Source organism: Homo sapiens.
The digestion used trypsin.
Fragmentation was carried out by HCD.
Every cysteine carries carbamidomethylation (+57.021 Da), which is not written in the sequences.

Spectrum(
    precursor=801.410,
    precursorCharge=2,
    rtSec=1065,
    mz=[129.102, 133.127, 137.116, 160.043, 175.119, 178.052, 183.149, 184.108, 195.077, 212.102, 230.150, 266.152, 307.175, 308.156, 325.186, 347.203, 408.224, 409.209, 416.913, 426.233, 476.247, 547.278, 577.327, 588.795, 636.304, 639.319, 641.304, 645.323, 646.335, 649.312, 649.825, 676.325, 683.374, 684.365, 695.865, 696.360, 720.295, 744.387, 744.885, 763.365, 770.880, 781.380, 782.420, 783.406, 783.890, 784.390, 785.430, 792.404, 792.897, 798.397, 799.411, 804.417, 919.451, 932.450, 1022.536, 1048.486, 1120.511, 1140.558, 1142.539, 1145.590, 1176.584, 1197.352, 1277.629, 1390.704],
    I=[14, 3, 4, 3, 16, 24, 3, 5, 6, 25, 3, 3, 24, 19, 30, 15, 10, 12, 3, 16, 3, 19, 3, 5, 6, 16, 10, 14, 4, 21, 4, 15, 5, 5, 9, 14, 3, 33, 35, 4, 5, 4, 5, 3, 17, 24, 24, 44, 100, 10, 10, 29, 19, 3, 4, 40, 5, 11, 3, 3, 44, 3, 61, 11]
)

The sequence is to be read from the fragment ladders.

Taking the precursor at m/z 801.410 with its charge of 2+, we get a neutral mass of 1600.805 Da.

We read the y series from the C-terminus, starting from water plus a proton (19.018):
y1 175.119: +156.101 = R
y3 347.203: +172.084 = possibly A + T (order not shown)
y4 476.247: +129.044 = E
y5 547.278: +71.031 = A
y6 676.325: +129.047 = E
y7 804.417: +128.092 = K
y8 919.451: +115.034 = D
y9 1048.486: +129.035 = E
y10 1176.584: +128.098 = K
y11 1277.629: +101.045 = T
y12 1390.704: +113.075 = L/I
Gap from the last y ion to MH+: 211.11 = possibly N + P (order not shown)

b ions: N-terminus first, starting mass one proton (1.007):
b2 212.102: +211.095 = possibly N + P (order not shown)
b3 325.186: +113.084 = L/I
b4 426.233: +101.047 = T
b6 683.374: +257.141 = possibly E + K, or R + T (order not shown)
b7 798.397: +115.023 = D

Partial sequence: <gap 211.095>LTKEDKEAE<gap 172.084>R. Leu and Ile weigh the same, so both are written L.

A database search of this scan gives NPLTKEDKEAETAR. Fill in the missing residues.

211.095 Da is NP, whose residues add up to 211.096.
172.084 Da is TA, whose residues add up to 172.085.
Whole peptide: calculated 1600.806 Da, measured 1600.805.

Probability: 99%
Peak labels: 792.90 is prec-NH3++ | 1277.63 is y11+ | 1176.58 is y10+ | 792.40 is prec-H2O++ | 1048.49 is y9+ | 744.89 is y13++ 13C | 744.39 is y13++ | 325.19 is b3+ | 804.42 is y7+ | 212.10 is b2+ | 307.18 is b3-H2O+ | 547.28 is y5+ | 919.45 is y8+ | 308.16 is b3-NH3+ | 426.23 is b4+ | 175.12 is y1+ | 639.32 is y11++ | 676.33 is y6+ | 347.20 is y3+ | 696.36 is y12++ 13C | 409.21 is b4-NH3+ | 1390.70 is y12+ | 408.22 is b4-H2O+ | 798.40 is b7+ | 695.87 is y12++ | 195.08 is b2-NH3+ | 184.11 is a2+ | 588.80 is y10++ | 683.37 is b6+ | 476.25 is y4+ | 230.15 is internal-TK